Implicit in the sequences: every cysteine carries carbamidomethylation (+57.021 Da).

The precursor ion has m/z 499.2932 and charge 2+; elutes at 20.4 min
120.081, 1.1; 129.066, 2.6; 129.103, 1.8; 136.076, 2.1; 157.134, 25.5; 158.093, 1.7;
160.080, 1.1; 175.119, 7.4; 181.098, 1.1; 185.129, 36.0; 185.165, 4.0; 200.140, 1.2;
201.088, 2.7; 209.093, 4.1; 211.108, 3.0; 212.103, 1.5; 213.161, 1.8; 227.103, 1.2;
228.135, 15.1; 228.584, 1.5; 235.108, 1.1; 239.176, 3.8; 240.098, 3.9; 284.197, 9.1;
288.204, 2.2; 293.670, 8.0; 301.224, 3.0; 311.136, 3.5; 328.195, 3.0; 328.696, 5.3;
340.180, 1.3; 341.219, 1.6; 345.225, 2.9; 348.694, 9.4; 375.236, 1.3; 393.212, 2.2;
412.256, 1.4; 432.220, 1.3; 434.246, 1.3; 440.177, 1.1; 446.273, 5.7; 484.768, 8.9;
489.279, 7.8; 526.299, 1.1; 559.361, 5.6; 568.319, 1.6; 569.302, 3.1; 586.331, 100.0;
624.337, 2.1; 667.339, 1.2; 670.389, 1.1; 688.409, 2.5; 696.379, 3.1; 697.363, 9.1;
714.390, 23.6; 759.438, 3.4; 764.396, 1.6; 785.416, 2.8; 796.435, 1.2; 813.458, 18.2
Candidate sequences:
1. GLIQPGGSLR | 99%
Modifications: none
Precursor error: +0.2 ppm
Cleavages seen: 6 of 9
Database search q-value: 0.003
Peptide ends: one end was not made by the enzyme
Order taken from the database: G1-I3
Interpreted peaks:
175.119,y1+
288.204,y2+
375.236,y3+
489.279,y5+
586.331,y6+
293.670,y6++
714.390,y7+
284.197,b3+
412.256,b4+
158.093,y1-NH3+
568.319,y6-H2O+
569.302,y6-NH3+
696.379,y7-H2O+
697.363,y7-NH3+
348.694,y7-H2O++
212.103,int(PGG)

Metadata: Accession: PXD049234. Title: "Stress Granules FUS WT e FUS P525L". Derived from Homo sapiens. Conditions of this sample: material: stress granule immunoprecipitate; genotype: FUS wild type; treatment: anti-GFP pull-down (GFP-G3BP1); stress: sodium arsenite 0.5 mM. Digestion enzyme: trypsin. The measurements used Orbitrap Exploris 480 as the mass spectrometer and HCD for fragmentation.